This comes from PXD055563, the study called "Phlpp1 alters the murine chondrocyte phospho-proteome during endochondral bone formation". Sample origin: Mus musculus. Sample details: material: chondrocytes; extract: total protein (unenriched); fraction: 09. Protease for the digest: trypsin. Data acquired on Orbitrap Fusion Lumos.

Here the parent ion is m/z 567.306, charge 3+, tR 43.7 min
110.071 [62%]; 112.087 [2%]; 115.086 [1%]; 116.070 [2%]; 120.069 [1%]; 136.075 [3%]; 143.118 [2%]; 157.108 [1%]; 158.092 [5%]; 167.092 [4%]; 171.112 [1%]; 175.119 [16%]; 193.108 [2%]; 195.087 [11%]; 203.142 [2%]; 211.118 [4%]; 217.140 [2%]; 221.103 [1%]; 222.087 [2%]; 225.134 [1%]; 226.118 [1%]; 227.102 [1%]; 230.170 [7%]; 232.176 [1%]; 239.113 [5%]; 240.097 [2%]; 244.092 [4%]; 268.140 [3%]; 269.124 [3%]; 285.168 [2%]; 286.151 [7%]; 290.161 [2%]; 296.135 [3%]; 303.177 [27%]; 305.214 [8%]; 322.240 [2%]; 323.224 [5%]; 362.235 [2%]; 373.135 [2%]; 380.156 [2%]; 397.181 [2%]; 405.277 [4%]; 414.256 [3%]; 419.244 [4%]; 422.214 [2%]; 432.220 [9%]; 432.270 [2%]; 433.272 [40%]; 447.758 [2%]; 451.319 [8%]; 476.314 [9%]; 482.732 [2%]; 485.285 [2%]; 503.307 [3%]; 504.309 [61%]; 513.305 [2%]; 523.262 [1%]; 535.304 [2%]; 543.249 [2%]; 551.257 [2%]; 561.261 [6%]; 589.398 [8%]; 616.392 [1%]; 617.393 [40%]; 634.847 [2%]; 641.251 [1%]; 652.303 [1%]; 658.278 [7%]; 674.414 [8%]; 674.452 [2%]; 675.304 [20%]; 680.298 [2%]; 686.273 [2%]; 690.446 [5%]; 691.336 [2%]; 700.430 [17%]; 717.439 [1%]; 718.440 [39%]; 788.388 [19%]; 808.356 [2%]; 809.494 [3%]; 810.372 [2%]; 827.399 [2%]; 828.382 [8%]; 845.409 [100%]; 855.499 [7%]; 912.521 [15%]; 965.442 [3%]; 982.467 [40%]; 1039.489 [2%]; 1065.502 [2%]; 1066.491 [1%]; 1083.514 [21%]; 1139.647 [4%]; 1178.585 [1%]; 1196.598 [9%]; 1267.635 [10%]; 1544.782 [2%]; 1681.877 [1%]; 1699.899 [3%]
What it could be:
1. [TMTpro]-QALTHGLNEEQR (99%)
Modifications: a TMTpro tag on the N-terminus | Molecular formula: C65[13C]7H119N21[15N]2O24 | Share of listed intensity explained: 87% | Protein: Importin-7 (Ipo7, Q9EPL8) | Taxon: Mus musculus | Precursor neutral mass: 1698.896 Da | Peptide ends: one end was not made by the enzyme
Fragment ions:
- 110.071: immonium H
- 112.087: immonium R-NH3
- 143.118: internal GL-CO
- 157.108: y1-H2O
- 158.092: y1-NH3
- 167.092: internal HG-CO
- 171.112: internal GL
- 175.119: y1
- 195.087: internal HG
- 211.118: internal TH-CO
- 221.103: internal TH-H2O
- 239.113: internal TH
- 244.092: internal NE
- 285.168: y2-H2O
- 286.151: y2-NH3
- 296.135: internal THG
- 303.177: y2
- 305.214: intact tag
- 373.135: internal NEE
- 405.277: a1
- 419.244: b5-H2O++
- 422.214: internal HGLN
- 432.220: y3
- 433.272: b1
- 447.758: b6-H2O++
- 476.314: a2
- 482.732: y8-H2O++
- 504.309: b2
- 513.305: b7++
- 543.249: y4-H2O
- 561.261: y4
- 589.398: a3
- 617.393: b3
- 634.847: b9++
- 658.278: y5-NH3
- 675.304: y5
- 690.446: a4
- 700.430: b4-H2O
- 718.440: b4
- 788.388: y6
- 827.399: y7-H2O
- 828.382: y7-NH3
- 845.409: y7
- 855.499: b5
- 912.521: b6
- 965.442: y8-NH3
- 982.467: y8
- 1065.502: y9-H2O
- 1066.491: y9-NH3
- 1083.514: y9
- 1139.647: b8
- 1178.585: y10-H2O
- 1196.598: y10
- 1267.635: y11
- 1699.899: precursor